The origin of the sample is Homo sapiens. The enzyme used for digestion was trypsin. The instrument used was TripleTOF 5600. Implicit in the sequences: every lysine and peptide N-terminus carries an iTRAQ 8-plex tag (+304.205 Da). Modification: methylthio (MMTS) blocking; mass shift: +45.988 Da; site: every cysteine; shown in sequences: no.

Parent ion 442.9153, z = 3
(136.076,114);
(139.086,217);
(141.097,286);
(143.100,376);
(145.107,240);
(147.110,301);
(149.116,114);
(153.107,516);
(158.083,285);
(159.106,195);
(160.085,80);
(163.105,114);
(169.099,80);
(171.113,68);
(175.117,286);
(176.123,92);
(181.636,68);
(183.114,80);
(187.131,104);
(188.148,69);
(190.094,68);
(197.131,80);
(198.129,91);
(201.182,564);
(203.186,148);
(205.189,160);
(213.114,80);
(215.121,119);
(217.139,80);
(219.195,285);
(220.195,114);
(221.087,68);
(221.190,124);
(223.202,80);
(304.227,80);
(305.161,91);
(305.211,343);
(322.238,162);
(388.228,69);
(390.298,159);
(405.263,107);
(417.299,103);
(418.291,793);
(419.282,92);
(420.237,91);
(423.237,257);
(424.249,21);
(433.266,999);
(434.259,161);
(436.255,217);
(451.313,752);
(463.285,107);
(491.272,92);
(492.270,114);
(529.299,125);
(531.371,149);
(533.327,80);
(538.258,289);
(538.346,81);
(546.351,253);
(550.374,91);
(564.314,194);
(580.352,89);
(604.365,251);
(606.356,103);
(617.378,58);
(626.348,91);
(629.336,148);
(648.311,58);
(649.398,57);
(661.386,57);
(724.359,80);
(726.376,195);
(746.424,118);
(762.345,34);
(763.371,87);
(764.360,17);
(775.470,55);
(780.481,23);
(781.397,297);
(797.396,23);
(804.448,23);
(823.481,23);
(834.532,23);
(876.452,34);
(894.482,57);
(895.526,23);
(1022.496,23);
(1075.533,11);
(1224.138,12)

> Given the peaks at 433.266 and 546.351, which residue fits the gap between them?
The two peaks differ by 113.085; this matches leucine or isoleucine (L/I), residue mass 113.084.

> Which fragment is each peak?
175.12 y1 | 305.16 y2-17 | 305.21 intact tag | 423.24 y3 | 433.27 b1 | 538.26 y4 | 546.35 b2 | 724.36 y6 | 763.37 y7-18 | 764.36 y7-17 | 781.40 y7 | 876.45 y8-18 | 894.48 y8

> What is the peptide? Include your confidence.
QIGSVDTFR
ID confidence: high